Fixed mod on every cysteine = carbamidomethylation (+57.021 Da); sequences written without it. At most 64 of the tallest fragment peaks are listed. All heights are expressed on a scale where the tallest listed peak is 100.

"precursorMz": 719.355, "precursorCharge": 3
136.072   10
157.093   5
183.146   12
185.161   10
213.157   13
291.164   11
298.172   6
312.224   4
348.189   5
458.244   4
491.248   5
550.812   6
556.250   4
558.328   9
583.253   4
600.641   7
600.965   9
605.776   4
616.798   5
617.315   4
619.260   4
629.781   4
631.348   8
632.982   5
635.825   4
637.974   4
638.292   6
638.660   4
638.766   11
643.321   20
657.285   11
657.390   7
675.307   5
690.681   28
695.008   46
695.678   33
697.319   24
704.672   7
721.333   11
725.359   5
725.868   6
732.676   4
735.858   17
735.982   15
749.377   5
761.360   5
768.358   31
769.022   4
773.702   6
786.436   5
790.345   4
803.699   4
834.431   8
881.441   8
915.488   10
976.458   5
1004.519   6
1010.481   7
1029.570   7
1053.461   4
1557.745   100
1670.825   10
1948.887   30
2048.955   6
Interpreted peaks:
y3 291.164
y7 721.333
y10 1004.519
b10 1053.461
Putative IDs:
- VSDPHIADSMVGLIDDISSGK	highly likely
Mods: none
Calculated mass: 2155.0467 Da
Cleavages seen: 4 of 20
Source protein: DUF1641 domain-containing protein (CPM_1799, A0A1N5WJ75)
Location: 87-107
Protein's organism: Cuniculiplasma divulgatum
Measured neutral mass: 2155.043 Da

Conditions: Sample source (organism): Cuniculiplasma divulgatum. Experimental condition: strain: S5 (JCM 30642T); material: cells; medium: modified DSMZ medium 88. enzyme=trypsin.